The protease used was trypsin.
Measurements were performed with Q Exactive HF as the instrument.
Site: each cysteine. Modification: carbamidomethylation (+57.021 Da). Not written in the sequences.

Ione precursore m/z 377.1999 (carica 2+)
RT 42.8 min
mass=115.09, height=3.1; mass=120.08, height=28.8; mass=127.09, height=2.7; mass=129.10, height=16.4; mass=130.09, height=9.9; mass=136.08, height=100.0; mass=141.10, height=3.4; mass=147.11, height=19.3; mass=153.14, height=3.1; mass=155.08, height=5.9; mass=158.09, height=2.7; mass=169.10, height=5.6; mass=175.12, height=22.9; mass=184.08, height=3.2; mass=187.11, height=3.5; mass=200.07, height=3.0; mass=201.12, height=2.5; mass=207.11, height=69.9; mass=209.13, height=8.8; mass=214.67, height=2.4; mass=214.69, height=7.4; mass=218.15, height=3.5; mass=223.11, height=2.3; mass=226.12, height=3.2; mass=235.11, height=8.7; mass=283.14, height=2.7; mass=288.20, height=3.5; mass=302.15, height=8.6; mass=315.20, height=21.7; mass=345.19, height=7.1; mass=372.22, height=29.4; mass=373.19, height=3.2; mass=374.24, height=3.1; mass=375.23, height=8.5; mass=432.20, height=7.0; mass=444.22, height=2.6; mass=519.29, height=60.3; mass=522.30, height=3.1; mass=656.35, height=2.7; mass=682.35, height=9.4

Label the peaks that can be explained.
imm(F) (120.08), GP-CO internal (127.09), y1-H2O (129.10), y1-NH3 (130.09), imm(Y) (136.08), PA-CO internal (141.10), y1 (147.11), GP internal (155.08), PA internal (169.10), y2-NH3 (201.12), a2 (207.11), y2 (218.15), GPA internal (226.12), b2 (235.11), FGP internal (302.15), y3 (315.20), y4 (372.22), FGPA internal (373.19), y5 (519.29), y6 (682.35)

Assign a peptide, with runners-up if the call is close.
AYFGPAK
Match probability: 0.99